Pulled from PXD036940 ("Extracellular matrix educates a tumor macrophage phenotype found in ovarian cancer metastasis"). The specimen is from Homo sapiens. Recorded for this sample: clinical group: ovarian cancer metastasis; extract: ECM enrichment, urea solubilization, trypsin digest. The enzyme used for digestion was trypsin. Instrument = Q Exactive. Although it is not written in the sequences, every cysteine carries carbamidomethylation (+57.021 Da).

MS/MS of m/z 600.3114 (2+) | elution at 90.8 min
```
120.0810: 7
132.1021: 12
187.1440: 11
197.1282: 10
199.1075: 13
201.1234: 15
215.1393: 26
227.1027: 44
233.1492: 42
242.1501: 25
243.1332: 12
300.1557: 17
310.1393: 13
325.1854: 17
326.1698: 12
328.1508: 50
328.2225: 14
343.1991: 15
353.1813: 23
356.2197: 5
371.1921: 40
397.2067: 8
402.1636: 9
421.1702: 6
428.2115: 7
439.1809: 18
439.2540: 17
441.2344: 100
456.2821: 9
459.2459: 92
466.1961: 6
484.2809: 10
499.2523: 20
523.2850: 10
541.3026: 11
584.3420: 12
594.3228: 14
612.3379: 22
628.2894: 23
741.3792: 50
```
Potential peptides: {"AGLELGAEPETI": "firm"}
Mods: none
Formula: C52H86N12O20
Theoretical neutral mass: 1198.6081 Da
Error: +0.1 ppm
Backbone bonds with an ion: 8 of 11
Source protein: Nidogen-2 (NID2, Q14112)
Position in protein: 1169-1180
Order taken from the database: A1-L3, P9-E10
Fragment annotation: 132.10 -> y1; 199.11 -> internal EP-CO; 215.14 -> y2-H2O; 227.10 -> internal EP; 233.15 -> y2; 242.15 -> b3; 243.13 -> internal LE; 300.16 -> internal GLE; 310.14 -> internal PET-H2O; 328.15 -> internal PET; 343.20 -> a4; 353.18 -> b4-H2O; 356.22 -> internal LEL; 371.19 -> b4; 441.23 -> y4-H2O; 456.28 -> a5; 459.25 -> y4; 484.28 -> b5; 523.29 -> b6-H2O; 541.30 -> b6; 584.34 -> a7; 594.32 -> b7-H2O; 612.34 -> b7; 741.38 -> b8